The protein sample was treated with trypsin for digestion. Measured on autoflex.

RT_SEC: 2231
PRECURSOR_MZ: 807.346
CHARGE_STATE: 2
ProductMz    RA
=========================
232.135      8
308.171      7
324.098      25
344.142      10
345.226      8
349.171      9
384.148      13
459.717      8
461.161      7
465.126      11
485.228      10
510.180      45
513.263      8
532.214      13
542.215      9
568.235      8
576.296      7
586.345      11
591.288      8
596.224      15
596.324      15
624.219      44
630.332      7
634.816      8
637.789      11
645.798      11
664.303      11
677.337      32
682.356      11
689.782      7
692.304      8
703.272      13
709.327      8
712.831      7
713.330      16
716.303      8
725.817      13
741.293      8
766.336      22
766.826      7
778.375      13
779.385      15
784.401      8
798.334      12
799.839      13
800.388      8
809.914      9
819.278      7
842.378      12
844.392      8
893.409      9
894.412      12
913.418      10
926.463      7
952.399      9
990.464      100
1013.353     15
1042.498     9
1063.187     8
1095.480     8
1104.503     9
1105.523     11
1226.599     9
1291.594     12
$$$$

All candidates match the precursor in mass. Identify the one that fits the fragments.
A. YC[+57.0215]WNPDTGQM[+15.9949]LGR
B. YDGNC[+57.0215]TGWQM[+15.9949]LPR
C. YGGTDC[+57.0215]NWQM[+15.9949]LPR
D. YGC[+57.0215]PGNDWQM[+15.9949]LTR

Choose A, YC[+57.0215]WNPDTGQM[+15.9949]LGR. Matched b and y ions stand at 11 for A, 1 for B, 1 for C and 1 for D.

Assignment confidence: 0.99
Interpreted peaks: b2 = 324.098, y3 = 345.226, internal C[+57.0215]WN = 461.161, b3 = 510.180, a4 = 596.224, b4 = 624.219, y11²⁺ = 645.798, y6 = 677.337, b5-H2O = 703.272, y12²⁺ = 725.817, y7 = 778.375, precursor-H2O²⁺ = 798.334, b6-NH3 = 819.278, y8 = 893.409, y9-CH4SO = 926.463, y9 = 990.464, y10 = 1104.503